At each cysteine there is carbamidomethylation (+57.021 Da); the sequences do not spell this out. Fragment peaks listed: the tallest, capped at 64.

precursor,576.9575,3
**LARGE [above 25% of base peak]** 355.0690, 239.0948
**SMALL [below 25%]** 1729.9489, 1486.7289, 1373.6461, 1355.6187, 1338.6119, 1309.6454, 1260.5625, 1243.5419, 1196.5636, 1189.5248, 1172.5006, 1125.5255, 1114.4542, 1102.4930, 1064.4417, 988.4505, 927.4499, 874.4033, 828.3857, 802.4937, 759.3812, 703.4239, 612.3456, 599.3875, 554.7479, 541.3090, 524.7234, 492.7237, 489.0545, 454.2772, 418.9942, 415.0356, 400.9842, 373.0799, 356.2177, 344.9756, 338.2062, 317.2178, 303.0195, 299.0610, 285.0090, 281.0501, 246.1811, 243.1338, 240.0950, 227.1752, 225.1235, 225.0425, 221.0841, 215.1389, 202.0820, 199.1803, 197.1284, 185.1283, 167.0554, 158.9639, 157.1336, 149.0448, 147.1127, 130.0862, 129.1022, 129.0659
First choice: EIILASNNDM(+15.99)ASHAVK 99%
Chemical formula: C72H121N21O26S | Error: -0.3 ppm | Share of listed intensity explained: 30% | Backbone bonds with an ion: 14 of 15 | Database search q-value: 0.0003 | Protein: Small ribosomal subunit protein uS7 (rps7, A0A060HG35) | Organism: Nitrososphaera viennensis | Precursor neutral mass: 1727.851 Da | Order taken from the database: E1-I2
Fragment matches:
129.1022  y1-H2O
130.0862  y1-NH3
147.1127  y1
215.1389  a2
225.1235  b2-H2O
243.1338  b2
246.1811  y2
317.2178  y3
338.2062  b3-H2O
356.2177  b3
454.2772  y4
541.3090  y5
612.3456  y6
759.3812  y7
874.4033  y8
988.4505  y9
1102.4930  y10
1125.5255  y11-CH4SO
1172.5006  y11-NH3
1189.5248  y11
1196.5636  y12-CH4SO
1243.5419  y12-NH3
1260.5625  y12
1309.6454  y13-CH4SO
1373.6461  y13
1486.7289  y14

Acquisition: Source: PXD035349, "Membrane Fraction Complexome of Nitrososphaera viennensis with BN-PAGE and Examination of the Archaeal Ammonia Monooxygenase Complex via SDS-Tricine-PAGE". Organism(s): Nitrososphaera viennensis EN76. Recorded for this sample: strain: EN76; material: membrane fraction; medium: freshwater medium with ammonium chloride and pyruvate; setting: continuous bioreactor culture; extract: n-dodecyl-beta-D-maltoside solubilised membrane proteins, gel bands. Digestion was done with trypsin. The mass spectrometer used for acquisition was Q Exactive HF. Fragments with a clear isotope pattern were recalculated as singly charged ions.